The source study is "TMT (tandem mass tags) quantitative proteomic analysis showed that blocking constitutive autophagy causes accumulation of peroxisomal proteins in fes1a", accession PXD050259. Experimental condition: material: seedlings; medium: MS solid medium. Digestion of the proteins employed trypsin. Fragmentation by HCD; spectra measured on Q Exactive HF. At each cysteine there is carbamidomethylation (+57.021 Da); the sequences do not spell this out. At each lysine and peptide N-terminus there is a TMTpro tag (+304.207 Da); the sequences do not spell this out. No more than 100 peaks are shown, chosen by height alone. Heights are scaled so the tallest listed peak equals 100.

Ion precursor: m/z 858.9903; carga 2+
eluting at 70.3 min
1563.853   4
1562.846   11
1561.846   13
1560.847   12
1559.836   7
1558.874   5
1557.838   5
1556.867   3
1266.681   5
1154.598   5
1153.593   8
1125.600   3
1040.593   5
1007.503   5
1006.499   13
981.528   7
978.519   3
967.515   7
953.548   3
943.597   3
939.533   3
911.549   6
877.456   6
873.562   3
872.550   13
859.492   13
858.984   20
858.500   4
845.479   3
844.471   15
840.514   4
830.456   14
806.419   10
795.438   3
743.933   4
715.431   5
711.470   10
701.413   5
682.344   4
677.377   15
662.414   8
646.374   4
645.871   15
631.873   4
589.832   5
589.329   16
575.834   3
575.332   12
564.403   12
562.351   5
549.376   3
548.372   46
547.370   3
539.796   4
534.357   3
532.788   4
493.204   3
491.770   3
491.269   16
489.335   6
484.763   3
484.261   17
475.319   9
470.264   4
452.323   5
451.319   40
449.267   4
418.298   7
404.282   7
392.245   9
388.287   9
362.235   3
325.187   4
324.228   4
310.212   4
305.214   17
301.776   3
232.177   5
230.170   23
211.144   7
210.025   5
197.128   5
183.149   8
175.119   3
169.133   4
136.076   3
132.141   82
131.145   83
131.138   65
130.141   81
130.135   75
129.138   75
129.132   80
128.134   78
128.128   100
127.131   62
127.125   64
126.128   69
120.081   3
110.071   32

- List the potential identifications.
    SGLDEAEFLK (99%)

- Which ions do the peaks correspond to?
  120.081  immonium F
126.128  reporter
127.125  reporter
127.131  reporter
128.128  reporter
128.134  reporter
129.132  reporter
129.138  reporter
130.135  reporter
130.141  reporter
131.138  reporter
131.145  reporter
132.141  reporter
305.214  cleaved tag
392.245  b1
449.267  b2
451.319  y1
452.323  y1 M+1
534.357  a3
562.351  b3
564.403  y2
677.377  b4
711.470  y3
806.419  b5
840.514  y4
858.984  precursor++
859.492  precursor++ M+1
877.456  b6
911.549  y5
1006.499  b7
1007.503  b7 M+1
1040.593  y6

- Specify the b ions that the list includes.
  b1, b2, b3, b4, b5, b6 and b7.

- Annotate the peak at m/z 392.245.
  m/z 392.245 = b1; the first residue (S), charge 1+.

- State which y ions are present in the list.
  y1, y2, y3, y4, y5 and y6.

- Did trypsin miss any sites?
  There are none.